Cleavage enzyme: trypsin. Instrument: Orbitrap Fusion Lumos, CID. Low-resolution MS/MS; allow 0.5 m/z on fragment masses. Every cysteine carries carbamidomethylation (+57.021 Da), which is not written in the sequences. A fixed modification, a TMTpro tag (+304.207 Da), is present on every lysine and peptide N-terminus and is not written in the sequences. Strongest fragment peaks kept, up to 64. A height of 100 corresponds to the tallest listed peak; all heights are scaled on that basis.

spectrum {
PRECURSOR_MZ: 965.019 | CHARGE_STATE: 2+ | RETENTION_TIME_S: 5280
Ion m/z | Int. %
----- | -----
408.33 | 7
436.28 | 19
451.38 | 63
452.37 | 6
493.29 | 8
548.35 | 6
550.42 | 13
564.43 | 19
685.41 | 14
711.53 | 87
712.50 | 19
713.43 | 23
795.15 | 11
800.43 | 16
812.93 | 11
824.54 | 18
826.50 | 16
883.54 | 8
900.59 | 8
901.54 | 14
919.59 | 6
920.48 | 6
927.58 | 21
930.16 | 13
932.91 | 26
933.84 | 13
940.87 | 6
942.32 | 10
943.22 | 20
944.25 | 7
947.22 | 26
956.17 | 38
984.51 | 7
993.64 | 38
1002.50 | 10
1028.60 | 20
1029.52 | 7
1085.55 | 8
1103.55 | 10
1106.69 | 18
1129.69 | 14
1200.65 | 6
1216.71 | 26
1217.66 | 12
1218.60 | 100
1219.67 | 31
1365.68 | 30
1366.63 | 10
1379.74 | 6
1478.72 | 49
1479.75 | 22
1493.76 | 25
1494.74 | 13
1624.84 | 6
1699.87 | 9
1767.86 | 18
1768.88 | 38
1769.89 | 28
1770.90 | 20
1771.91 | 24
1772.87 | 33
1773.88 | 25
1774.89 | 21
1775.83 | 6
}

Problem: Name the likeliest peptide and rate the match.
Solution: {"MGGYSTTTDFIK": 0.99}

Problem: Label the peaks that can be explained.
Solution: 1218.60 is b9, 711.53 is y3, 451.38 is y1, 1478.72 is b11, 956.17 is parent-H2O^2, 1219.67 is b9+i, 1365.68 is b10, 1216.71 is y8, 1493.76 is y11, 713.43 is b4, 1479.75 is b11+i, 927.58 is y5, 1028.60 is y6, 712.50 is y3+i, 436.28 is b1, 564.43 is y2, 826.50 is y4, 800.43 is b5, 901.54 is b6, 685.41 is a4, 1129.69 is y7, 1494.74 is y11+i, 550.42 is b3, 1217.66 is y8+i, 1366.63 is b10+i, 1002.50 is b7, 1103.55 is b8, 883.54 is b6-H2O, 1085.55 is b8-H2O, 493.29 is b2, 984.51 is b7-H2O, 1029.52 is y6+i, 408.33 is a1, 452.37 is y1+i, 1200.65 is b9-H2O, 1379.74 is y9

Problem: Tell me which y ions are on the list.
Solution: y1, y2, y3, y4, y5, y6, y7, y8, y9 and y11.